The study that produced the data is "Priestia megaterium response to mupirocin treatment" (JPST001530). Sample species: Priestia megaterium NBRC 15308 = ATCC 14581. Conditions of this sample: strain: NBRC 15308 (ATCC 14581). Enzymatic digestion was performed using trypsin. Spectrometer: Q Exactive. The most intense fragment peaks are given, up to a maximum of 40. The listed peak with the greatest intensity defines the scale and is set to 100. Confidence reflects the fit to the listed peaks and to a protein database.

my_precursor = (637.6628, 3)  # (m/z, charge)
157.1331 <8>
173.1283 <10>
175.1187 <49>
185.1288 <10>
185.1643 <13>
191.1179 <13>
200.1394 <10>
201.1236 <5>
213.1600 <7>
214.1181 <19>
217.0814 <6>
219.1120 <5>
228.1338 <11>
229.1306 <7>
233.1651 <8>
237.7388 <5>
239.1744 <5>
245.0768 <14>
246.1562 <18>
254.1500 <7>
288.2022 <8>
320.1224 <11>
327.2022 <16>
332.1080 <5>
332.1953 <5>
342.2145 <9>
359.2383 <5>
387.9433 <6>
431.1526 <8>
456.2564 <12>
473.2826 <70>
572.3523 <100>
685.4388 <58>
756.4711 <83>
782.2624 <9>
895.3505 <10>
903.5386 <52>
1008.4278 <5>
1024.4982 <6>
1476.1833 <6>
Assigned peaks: 175.1187 y1 +R | 246.1562 y2 +A | 359.2383 y3 +I | 473.2826 y4 +N | 572.3523 y5 +V | 685.4388 y6 +L | 756.4711 y7 +A | 903.5386 y8 +F | 782.2624 b7 | 895.3505 b8 +I | 1008.4278 b9 +L | 229.1306 y2-NH3 | 342.2145 y3-NH3 | 456.2564 y4-NH3 | 157.1331 int(AL-CO) | 185.1288 int(AL) | 185.1643 int(LV-CO) | 191.1179 int(FA-CO) | 200.1394 int(NI-CO) | 213.1600 int(LV) | 214.1181 int(VN) | 217.0814 int(DE-CO) | 219.1120 int(FA) | 228.1338 int(NI) | 245.0768 int(DE) | 320.1224 int(FGD) | 327.2022 int(LVN) | 332.1080 int(SDE) | 332.1953 int(LFA)
Proposed sequence: MSDEFGDILFALVNIAR
Confidence: 99%
Explained intensity: 90%
Observed mass: 1909.967 Da
Order taken from the database: M1-D7